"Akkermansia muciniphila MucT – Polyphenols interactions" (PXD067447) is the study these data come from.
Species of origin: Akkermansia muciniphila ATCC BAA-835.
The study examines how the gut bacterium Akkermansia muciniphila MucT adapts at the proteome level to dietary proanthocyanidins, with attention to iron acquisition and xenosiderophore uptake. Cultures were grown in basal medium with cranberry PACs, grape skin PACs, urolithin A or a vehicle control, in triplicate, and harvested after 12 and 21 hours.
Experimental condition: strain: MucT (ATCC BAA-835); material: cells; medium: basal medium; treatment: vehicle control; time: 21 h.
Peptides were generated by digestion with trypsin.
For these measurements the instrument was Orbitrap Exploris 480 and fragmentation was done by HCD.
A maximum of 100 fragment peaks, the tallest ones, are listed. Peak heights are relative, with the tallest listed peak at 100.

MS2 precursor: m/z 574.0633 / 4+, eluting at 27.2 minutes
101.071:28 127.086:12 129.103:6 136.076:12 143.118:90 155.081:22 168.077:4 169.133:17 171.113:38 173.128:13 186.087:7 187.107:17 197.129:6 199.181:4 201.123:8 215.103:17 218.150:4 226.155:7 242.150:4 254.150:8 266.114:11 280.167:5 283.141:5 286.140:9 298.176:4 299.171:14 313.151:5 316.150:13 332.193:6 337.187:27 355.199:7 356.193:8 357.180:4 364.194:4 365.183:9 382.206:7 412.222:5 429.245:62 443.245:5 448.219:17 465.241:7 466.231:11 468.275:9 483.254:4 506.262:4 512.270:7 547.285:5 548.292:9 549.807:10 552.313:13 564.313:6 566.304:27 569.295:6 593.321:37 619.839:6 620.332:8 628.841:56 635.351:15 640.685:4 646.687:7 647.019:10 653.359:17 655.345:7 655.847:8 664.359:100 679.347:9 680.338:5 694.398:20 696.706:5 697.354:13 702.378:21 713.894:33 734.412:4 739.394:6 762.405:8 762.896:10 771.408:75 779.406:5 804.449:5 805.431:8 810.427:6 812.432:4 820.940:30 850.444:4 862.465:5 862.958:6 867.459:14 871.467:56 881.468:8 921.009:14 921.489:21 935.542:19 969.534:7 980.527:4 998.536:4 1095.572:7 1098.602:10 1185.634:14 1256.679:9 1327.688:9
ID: AVQGPVTVDVAASYLQKHPNAK
ID confidence: very high
Formula: C102H165N29O31; Calculated mass: 2292.2226 Da; Precursor mass error: +0.6 ppm; Backbone bonds with an ion: 18 of 21; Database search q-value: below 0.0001; Protein match: Glucosamine-6-phosphate deaminase (nagB, B2UN29); Measured neutral mass: 2292.224 Da; Order taken from the database: A1-V2, L15-Q16, A21-K22
Marked peaks: 101.07 Q immonium | 127.09 int GP-CO | 129.10 y1-H2O | 136.08 Y immonium | 143.12 a2 | 155.08 int GP | 169.13 int PV-CO | 171.11 b2 | 186.09 int QG | 187.11 int VD-CO | 197.13 int PV | 201.12 y2-NH3 | 215.10 int VD | 218.15 y2 | 242.15 int LQ | 254.15 int GPV | 280.17 int PVT-H2O | 283.14 int QGP | 286.14 int DVA | 298.18 int PVT | 299.17 b3 | 316.15 int TVD | 332.19 y3 | 355.20 int GPVT | 356.19 b4 | 357.18 int DVAA | 382.21 int VQGP | 412.22 y4-NH3 | 429.25 y4 | 443.25 y12³⁺ | 468.28 y8²⁺ | 512.27 int PVTVD | 549.81 y9²⁺ | 552.31 b6 | 566.30 y5 | 593.32 y10²⁺ | 619.84 y11-H2O²⁺ | 620.33 y11-NH3²⁺ | 628.84 y11²⁺ | 635.35 b7-H2O | 646.69 y18³⁺ | 647.02 y18³⁺ M+1 | 653.36 b7 | 655.85 y12-NH3²⁺ | 664.36 y12²⁺ | 694.40 y6 | 713.89 y13²⁺ | 734.41 b8-H2O | 762.41 y14-H2O²⁺ | 762.90 y14-NH3²⁺ | 771.41 y14²⁺ | 805.43 y7-NH3 | 812.43 y15-NH3²⁺ | 820.94 y15²⁺ | 862.47 y16-H2O²⁺ | 862.96 y16-NH3²⁺ | 867.46 b9 | 871.47 y16²⁺ | 921.01 y17²⁺ | 935.54 y8 | 969.53 y18²⁺ | 1098.60 y9 | 1185.63 y10 | 1256.68 y11